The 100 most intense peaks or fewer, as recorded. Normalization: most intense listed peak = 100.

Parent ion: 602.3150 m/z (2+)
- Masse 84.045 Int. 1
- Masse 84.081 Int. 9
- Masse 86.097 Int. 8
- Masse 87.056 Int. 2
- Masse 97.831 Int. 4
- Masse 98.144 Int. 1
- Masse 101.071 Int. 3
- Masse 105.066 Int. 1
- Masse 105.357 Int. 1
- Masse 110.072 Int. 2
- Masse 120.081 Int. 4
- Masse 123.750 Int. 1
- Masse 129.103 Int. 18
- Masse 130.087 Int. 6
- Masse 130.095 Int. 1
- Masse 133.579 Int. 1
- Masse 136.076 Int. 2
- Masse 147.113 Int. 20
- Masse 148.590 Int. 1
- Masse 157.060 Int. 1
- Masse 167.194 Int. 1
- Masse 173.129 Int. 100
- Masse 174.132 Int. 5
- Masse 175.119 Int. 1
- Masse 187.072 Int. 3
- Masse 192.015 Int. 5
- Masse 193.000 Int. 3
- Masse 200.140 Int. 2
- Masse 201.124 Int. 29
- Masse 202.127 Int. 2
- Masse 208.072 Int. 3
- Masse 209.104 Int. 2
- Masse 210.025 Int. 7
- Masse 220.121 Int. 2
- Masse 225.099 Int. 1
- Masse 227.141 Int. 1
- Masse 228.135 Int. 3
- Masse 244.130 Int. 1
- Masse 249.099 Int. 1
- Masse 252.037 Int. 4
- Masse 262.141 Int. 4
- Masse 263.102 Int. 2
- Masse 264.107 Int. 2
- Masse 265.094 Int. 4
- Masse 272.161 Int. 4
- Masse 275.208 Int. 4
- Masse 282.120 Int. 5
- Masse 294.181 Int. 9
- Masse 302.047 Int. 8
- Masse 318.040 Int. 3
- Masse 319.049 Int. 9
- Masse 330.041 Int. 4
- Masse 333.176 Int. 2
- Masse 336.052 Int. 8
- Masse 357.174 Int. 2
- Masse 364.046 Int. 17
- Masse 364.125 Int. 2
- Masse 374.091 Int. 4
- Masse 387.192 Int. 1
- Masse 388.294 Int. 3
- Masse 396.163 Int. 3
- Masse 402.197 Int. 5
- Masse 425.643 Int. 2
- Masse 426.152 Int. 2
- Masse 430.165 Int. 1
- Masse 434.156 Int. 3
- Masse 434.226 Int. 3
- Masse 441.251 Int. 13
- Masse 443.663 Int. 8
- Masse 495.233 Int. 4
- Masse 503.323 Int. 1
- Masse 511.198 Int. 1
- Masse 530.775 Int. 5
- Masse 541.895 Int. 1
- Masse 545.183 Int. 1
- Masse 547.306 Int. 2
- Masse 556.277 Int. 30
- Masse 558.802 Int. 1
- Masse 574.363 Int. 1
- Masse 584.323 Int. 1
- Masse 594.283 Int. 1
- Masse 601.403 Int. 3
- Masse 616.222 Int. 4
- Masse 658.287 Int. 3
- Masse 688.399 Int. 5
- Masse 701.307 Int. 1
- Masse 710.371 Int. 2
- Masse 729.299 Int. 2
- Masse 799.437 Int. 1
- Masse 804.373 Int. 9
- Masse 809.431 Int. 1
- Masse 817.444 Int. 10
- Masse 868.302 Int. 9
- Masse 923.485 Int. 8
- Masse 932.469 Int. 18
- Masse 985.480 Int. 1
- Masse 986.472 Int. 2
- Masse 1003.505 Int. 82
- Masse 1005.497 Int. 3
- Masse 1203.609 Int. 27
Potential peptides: {"SIADENADLKK": "99%"}
PTMs: none
Mass error: +1.0 ppm
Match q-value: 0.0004
Precursor neutral mass: 1202.615 Da
Order taken from the database: none
Ions assigned: y1 at 147.113, y2 at 275.208, y3 at 388.294, y4 at 503.323, y5 at 574.363, y6 at 688.399, y7 at 817.444, y8 at 932.469, y9 at 1003.505, y10 2+ at 558.802, b2 at 201.124, b3 at 272.161, b4 at 387.192, b7 at 701.307, y1-H2O at 129.103, y1-NH3 at 130.087, y7-H2O at 799.437, y9-NH3 at 986.472, a2 at 173.129, int. AD at 187.072, Imm-E-H2O at 84.045, Imm-K-NH3 at 84.081, Imm-L/I at 86.097, Imm-N at 87.056, a2 isotope at 174.132, b2 isotope at 202.127

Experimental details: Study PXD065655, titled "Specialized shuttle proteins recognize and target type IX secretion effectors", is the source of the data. The sample derives from Flavobacterium johnsoniae. Cells cross-linked with DSSO, lysed in DDM, anti-GFP agarose pull-down, short SDS-PAGE stacking, in-gel trypsin digest; nanoLC C18 50 cm, Q Exactive Plus, data-dependent top-10 HCD, label-free quantification. Sample conditions: strain: CJ1827 (streptomycin-resistant derivative of ATCC 17061); material: cell lysate; medium: Casitone Yeast Extract (CYE); extract: anti-GFP co-immunoprecipitation after DSSO cross-linking. The protease used was trypsin. The peptides were measured on Q Exactive Plus. Note that fragments of known charge are reported as if singly charged.